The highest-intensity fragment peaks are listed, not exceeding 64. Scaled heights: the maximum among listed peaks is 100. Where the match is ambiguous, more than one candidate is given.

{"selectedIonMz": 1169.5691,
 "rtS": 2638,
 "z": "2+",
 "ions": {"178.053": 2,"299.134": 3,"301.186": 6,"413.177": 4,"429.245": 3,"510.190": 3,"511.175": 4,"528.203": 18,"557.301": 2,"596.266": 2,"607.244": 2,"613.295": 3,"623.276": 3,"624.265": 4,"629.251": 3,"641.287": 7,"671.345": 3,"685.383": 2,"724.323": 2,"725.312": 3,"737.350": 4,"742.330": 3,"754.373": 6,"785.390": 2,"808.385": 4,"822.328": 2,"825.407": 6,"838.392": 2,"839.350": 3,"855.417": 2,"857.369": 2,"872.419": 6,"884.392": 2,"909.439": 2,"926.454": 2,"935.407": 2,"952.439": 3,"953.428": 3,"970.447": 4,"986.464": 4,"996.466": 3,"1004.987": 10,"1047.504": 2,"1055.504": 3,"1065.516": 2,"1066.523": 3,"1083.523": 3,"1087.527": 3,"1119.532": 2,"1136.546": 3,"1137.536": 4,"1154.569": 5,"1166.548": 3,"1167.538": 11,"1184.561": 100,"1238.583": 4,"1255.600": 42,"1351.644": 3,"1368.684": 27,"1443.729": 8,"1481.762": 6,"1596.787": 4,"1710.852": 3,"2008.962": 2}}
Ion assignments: y3 301.19, y4 429.25, y5 557.30, y6 671.35, y7 785.39, y8 872.42, y9 986.46, y10 1087.53, y11 1184.56, y12 1255.60, y13 1368.68, y14 1481.76, y15 1596.79, y16 1710.85, y19 2008.96, y19++ 1004.99, y20++ 1055.50, b7 742.33, b8 857.37, b9 970.45, b10 1083.52, b11 1154.57, y11-H2O 1166.55, y11-NH3 1167.54, y12-NH3 1238.58, y13-NH3 1351.64, y19-NH3++ 996.47, b7-H2O 724.32, b7-NH3 725.31, b8-H2O 839.35, b9-H2O 952.44, b9-NH3 953.43, b10-H2O 1065.52, b11-H2O 1136.55, b11-NH3 1137.54, internal PSN 299.13, internal PSNN 413.18, internal PSNND 528.20, internal PSNNDI 641.29
Interpretation: EVTPSNNDILAPTNSNNQQGPK
Match probability: 99%
Molecular formula: C96H156N30O38
Calculated monoisotopic mass: 2337.1197 Da
Mass error: +1.7 ppm
Explained intensity: 80%
Bonds covered: 16 of 21
Source protein: Agenet-like domain-containing protein (100121281, A0A7M7HC41)
Location: 593-614

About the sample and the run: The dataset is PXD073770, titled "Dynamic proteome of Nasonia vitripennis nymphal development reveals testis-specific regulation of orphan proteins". Taxonomy: Nasonia vitripennis. The peptides result from digestion with trypsin. Spectrometer: Q Exactive HF.